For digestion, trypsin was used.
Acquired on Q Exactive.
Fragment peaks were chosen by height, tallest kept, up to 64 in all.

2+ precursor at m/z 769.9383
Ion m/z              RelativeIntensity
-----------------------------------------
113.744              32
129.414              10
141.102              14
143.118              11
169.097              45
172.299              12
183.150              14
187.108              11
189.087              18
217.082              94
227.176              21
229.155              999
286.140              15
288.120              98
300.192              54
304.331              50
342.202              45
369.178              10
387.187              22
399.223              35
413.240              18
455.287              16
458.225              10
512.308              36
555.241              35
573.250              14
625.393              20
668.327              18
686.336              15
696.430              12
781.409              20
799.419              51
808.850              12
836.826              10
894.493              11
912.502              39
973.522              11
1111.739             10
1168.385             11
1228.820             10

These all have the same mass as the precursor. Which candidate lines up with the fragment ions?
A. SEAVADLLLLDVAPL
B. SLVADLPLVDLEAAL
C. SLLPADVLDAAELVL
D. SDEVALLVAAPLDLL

The answer is SEAVADLLLLDVAPL, option A.

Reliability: near certain, 99%
Peak labels: y2 at 229.155; b3 at 288.120; b2 at 217.082; y3 at 300.192; b8 at 799.419; int DLL at 342.202; int AP at 169.097; b9 at 912.502; b6-H2O at 555.241; int VADL at 399.223; b4 at 387.187; int LL at 227.176; b8-H2O at 781.409; int ADLL at 413.240; b7-H2O at 668.327; a2 at 189.087; int DLLL at 455.287; b7 at 686.336; int VAD at 286.140; b6 at 573.250; int AP-CO at 141.102; b9-H2O at 894.493; b5 at 458.225; b4-H2O at 369.178